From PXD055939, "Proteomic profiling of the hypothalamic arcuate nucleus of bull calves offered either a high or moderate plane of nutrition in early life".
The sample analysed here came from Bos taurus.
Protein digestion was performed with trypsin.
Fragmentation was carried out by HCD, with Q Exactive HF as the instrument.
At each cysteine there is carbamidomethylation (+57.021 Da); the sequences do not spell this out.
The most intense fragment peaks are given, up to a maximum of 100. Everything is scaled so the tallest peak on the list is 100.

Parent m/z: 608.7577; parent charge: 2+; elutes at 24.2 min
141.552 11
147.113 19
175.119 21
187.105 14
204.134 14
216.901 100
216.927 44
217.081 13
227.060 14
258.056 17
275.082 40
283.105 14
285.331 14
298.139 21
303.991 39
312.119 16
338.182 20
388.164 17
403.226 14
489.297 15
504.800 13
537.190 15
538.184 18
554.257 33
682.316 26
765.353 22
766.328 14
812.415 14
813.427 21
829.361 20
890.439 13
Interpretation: CNLM(+15.99)QSEYR - 99%
PTMs: oxidation on M4
Elemental formula: C48H77N15O18S2
Theoretical neutral mass: 1215.5012 Da
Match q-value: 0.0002
Source protein: Syntaxin-4 (STX4, Q3SWZ3)
Organism: Bos taurus
Precursor neutral mass: 1215.501 Da
Peaks accounted for: 175.12 is y1, 338.18 is y2, 554.26 is y4, 682.32 is y5, 275.08 is b2, 388.16 is b3, 765.35 is y6-64, 258.06 is b2-17